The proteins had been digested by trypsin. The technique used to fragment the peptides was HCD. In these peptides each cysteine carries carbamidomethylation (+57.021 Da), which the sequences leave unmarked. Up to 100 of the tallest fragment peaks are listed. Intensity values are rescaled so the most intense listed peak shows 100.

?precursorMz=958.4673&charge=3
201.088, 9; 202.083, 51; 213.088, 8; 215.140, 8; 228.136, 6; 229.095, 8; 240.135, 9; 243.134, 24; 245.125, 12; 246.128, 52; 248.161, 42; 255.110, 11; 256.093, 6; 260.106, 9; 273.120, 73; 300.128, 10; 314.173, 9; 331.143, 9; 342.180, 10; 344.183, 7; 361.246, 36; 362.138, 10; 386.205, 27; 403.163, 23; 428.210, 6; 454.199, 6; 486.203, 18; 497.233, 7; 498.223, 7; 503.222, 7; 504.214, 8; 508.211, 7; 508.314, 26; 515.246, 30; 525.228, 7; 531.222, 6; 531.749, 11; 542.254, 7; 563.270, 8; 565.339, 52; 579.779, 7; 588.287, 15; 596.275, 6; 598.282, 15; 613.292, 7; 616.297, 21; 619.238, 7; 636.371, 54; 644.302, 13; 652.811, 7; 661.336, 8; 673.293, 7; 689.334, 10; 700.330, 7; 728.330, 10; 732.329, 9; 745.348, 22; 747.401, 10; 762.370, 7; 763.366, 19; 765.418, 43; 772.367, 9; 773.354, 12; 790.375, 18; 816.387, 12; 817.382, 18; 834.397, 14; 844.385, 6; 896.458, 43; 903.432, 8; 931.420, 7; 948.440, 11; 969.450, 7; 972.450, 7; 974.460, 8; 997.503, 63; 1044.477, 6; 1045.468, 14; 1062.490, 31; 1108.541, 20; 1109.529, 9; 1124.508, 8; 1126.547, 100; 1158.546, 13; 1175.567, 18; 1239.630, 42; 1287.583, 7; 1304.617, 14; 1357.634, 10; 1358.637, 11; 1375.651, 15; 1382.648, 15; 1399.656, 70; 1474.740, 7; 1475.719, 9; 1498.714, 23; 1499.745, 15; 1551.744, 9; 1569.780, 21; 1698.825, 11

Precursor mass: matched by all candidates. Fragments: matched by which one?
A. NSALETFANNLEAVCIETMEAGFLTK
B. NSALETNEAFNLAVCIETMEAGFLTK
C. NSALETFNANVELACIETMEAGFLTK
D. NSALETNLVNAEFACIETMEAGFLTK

Answer: A, NSALETFANNLEAVCIETMEAGFLTK. Matches among the b and y ions: 28 for A, 22 for B, 21 for C and 18 for D.

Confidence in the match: high
Explained peaks:
mz,ion
201.088,int(EA)
202.083,b2
215.140,int(LT)
228.136,int(NL)
229.095,int(NN)
243.134,int(LE)
245.125,a3
248.161,y2
255.110,b3-H2O
256.093,b3-NH3
260.106,int(VC)
273.120,b3
300.128,int(ANN)
314.173,int(ALE)
331.143,int(AVC)
342.180,int(NNL)
344.183,int(LET)
361.246,y3
362.138,int(ETM)
386.205,b4
403.163,int(CIE)
497.233,b5-H2O
498.223,b5-NH3
504.214,int(CIET)
508.314,y4
515.246,b5
565.339,y5
598.282,b6-H2O
616.297,b6
636.371,y6
700.330,y12^2
745.348,b7-H2O
747.401,y7-H2O
763.366,b7
765.418,y7
816.387,b8-H2O
817.382,b8-NH3
834.397,b8
896.458,y8
931.420,b9-NH3
948.440,b9
997.503,y9
1044.477,b10-H2O
1045.468,b10-NH3
1062.490,b10
1108.541,y10-H2O
1109.529,y10-NH3
1126.547,y10
1158.546,b11-NH3
1175.567,b11
1239.630,y11
1287.583,b12-NH3
1304.617,b12
1357.634,b13-H2O
1358.637,b13-NH3
1375.651,b13
1382.648,y12-NH3
1399.656,y12
1474.740,b14
1498.714,y13
1551.744,y14-H2O
1569.780,y14
1698.825,y15